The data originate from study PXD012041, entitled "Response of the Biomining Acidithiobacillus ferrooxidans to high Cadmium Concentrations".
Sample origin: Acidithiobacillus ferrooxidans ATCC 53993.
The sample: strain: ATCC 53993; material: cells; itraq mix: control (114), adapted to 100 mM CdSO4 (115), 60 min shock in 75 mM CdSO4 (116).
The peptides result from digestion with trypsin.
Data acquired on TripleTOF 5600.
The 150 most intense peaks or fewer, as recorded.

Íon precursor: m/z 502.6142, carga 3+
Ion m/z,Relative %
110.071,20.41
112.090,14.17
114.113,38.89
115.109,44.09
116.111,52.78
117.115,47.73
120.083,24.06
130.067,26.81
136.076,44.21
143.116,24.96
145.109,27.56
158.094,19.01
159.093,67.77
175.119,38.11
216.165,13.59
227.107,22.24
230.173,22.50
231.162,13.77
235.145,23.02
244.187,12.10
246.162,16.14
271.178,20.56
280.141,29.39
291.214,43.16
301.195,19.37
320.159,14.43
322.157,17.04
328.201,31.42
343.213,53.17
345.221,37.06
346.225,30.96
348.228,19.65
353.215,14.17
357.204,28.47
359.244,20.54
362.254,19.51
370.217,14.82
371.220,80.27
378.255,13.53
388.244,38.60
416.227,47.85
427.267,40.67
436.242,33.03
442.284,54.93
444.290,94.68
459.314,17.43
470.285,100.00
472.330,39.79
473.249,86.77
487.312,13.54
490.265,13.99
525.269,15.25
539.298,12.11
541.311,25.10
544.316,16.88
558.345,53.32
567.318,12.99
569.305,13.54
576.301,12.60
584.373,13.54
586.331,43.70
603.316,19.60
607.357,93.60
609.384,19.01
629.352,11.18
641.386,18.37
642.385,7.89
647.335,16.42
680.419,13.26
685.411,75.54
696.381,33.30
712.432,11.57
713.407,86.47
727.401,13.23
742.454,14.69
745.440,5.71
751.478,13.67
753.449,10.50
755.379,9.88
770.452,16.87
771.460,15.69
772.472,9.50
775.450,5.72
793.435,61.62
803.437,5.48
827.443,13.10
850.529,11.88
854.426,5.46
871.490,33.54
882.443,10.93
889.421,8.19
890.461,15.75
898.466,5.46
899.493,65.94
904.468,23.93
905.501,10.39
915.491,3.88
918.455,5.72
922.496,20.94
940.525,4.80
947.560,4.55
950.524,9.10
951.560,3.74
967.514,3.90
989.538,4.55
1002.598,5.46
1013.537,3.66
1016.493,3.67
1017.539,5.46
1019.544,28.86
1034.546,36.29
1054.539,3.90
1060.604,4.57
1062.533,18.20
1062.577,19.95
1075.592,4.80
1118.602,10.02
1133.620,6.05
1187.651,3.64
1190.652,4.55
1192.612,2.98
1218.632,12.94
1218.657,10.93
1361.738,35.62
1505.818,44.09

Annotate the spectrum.
470.285 [b3-17], 444.290 [y4], 607.357 [y5], 713.407 [b5], 371.220 [b2-17], 685.411 [a5], 159.093 [Imm-W], 899.493 [b6], 793.435 [y6], 116.111 [reporter], 117.115 [reporter], 136.076 [Imm-Y], 115.109 [reporter], 427.267 [y4-17], 114.113 [reporter], 388.244 [b2], 175.119 [y1], 345.221 [y3], 871.490 [a6], 696.381 [b5-17], 328.201 [y3-17], 1019.544 [y8], 357.204 [b5^2], 145.109 [intact tag], 904.468 [y7-18], 922.496 [y7], 271.178 [y2-17], 158.094 [y1-17], 1062.533 [b7], 459.314 [a3], 320.159 [int(YVG)], 487.312 [b3], 584.373 [b4], 1218.632 [b9], 629.352 [y10-17^2], 882.443 [b6-17], 1118.602 [y9], 1190.652 [a9]

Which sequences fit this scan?
[+144.1021]-SRVPEWYVGIR, 0.99

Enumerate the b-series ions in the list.
b2, b3, b4, b5, b6, b7 and b9.